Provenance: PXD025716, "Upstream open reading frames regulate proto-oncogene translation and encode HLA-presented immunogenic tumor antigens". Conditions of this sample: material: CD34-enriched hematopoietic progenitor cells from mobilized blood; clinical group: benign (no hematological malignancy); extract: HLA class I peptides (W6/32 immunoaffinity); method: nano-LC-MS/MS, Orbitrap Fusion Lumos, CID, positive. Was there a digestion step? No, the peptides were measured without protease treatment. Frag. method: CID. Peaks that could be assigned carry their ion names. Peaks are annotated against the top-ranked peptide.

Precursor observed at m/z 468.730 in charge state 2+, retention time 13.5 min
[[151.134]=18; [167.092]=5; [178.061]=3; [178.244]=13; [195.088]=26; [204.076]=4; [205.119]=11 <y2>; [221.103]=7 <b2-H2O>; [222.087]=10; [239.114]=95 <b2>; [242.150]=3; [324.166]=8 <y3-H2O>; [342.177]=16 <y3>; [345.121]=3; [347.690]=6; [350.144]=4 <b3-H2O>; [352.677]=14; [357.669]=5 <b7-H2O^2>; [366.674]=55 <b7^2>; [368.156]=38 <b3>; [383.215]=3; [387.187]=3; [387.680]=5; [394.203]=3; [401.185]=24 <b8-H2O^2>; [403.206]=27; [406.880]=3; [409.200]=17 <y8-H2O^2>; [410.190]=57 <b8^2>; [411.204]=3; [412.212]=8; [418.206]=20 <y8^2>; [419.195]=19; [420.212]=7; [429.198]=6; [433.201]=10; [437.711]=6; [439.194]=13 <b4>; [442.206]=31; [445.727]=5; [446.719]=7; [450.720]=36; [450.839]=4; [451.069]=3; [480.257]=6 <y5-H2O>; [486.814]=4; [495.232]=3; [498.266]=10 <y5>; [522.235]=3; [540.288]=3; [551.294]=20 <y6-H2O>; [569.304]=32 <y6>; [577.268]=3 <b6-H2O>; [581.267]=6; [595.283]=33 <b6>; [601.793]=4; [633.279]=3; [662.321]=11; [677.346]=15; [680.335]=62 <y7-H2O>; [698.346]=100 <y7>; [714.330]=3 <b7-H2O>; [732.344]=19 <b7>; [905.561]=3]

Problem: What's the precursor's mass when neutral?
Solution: 935.445 Da [(m/z − 1.00728) × 2].

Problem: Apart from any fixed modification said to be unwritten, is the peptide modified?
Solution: No reportable modification.

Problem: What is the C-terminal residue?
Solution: Valine, i.e. V.

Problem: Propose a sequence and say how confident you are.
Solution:
  THEAGVHSV | high

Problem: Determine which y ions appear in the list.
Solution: y2, y3, y5, y6, y7 and y8.

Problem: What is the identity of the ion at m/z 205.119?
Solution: It is y2 at m/z 205.119: the last 2 residues (SV), charge 1+.

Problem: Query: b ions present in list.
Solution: b2, b3, b4, b6, b7 and b8.